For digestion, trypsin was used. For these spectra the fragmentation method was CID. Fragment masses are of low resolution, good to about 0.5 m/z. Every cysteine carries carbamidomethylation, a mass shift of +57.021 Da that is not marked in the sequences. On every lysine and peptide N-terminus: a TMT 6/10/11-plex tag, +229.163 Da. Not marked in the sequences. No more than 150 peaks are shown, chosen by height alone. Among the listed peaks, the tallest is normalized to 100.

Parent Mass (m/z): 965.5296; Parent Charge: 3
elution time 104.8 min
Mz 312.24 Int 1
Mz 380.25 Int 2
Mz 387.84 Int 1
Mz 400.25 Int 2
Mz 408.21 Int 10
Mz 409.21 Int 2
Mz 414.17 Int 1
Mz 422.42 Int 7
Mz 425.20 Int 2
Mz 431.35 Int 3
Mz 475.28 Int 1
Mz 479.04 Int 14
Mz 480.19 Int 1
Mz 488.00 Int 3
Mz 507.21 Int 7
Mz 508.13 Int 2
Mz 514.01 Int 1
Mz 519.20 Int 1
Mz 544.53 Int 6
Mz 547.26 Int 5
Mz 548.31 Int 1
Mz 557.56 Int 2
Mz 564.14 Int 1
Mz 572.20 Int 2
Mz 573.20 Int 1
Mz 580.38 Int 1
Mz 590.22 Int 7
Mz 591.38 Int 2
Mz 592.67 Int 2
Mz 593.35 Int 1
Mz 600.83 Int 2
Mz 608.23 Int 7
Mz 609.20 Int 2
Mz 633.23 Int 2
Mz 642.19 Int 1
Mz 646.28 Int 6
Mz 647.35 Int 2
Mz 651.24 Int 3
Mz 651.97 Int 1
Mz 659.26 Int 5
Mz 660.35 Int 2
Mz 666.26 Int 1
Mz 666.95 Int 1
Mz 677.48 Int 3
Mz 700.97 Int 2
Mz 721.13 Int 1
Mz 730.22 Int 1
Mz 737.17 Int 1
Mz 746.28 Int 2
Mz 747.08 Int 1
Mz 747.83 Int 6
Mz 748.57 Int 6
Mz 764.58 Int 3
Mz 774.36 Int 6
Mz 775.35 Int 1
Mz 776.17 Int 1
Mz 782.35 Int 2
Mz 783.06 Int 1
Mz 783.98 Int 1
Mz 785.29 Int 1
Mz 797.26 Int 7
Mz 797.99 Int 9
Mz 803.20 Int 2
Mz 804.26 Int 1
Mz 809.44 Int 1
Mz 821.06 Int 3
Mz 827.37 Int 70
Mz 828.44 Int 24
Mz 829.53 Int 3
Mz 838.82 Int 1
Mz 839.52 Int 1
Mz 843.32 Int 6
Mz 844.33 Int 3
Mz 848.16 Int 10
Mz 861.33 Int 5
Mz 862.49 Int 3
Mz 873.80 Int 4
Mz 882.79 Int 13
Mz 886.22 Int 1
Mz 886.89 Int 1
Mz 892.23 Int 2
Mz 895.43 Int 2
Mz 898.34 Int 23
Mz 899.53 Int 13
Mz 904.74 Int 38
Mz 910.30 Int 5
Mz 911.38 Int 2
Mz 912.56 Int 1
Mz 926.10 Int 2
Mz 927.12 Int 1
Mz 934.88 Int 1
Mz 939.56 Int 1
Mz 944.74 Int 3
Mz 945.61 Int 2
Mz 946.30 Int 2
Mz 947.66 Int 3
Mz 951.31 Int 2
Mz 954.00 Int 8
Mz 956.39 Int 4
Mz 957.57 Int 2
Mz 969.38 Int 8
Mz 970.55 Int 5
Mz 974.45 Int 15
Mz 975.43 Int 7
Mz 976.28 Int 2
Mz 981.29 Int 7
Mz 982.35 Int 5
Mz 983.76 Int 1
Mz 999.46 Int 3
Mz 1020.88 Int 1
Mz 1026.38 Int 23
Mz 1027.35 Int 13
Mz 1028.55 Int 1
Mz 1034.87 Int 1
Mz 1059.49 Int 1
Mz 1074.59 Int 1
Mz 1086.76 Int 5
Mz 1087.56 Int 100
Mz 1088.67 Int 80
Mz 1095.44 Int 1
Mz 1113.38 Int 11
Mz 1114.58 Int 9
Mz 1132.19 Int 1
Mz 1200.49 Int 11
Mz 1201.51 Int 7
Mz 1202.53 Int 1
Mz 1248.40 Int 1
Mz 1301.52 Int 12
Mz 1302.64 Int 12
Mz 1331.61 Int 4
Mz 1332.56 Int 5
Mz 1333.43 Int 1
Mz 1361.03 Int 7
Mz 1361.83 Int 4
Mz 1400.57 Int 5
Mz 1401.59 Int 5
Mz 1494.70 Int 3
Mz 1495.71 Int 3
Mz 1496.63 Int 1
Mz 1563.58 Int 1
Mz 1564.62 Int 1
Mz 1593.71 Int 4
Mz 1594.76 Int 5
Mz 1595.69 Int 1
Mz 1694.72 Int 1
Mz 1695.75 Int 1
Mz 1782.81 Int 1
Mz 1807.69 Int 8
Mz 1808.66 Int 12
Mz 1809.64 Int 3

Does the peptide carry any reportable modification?
Negative.

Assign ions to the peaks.
425.20 (y3) | 572.20 (y4) | 659.26 (y5) | 827.37 (y7) | 898.34 (y8) | 969.38 (y9) | 1026.38 (y10) | 1113.38 (y11) | 1200.49 (y12) | 1301.52 (y13) | 651.24 (y13^2) | 1400.57 (y14) | 782.35 (y15^2) | 1807.69 (y17) | 904.74 (y17^2) | 547.26 (b3) | 646.28 (b4) | 774.36 (b5) | 861.33 (b6) | 974.45 (b7) | 1087.56 (b8) | 1331.61 (b10) | 1494.70 (b11) | 1593.71 (b12) | 797.26 (b12^2) | 848.16 (b13^2) | 843.32 (b6-H2O) | 956.39 (b7-H2O) | 882.79 (b14-H2O^2 or b14-NH3^2) | 548.31 (b3 iso1) | 573.20 (y4 iso1) | 647.35 (b4 iso1) | 660.35 (y5 iso1) | 775.35 (b5 iso1) | 828.44 (y7 iso1) | 862.49 (b6 iso1) | 899.53 (y8 iso1) | 957.57 (b7-H2O iso1) | 970.55 (y9 iso1) | 975.43 (b7 iso1) | 1027.35 (y10 iso1) | 1088.67 (b8 iso1) | 1201.51 (y12 iso1) | 1302.64 (y13 iso1) | 1401.59 (y14 iso1) | 1594.76 (b12 iso1)

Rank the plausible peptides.
GIFVQSLIPFYVTSSGAAPASFLHR
Certainty: firm

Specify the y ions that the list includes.
y3, y4, y5, y7, y8, y9, y10, y11, y12, y13, y14, y15 and y17.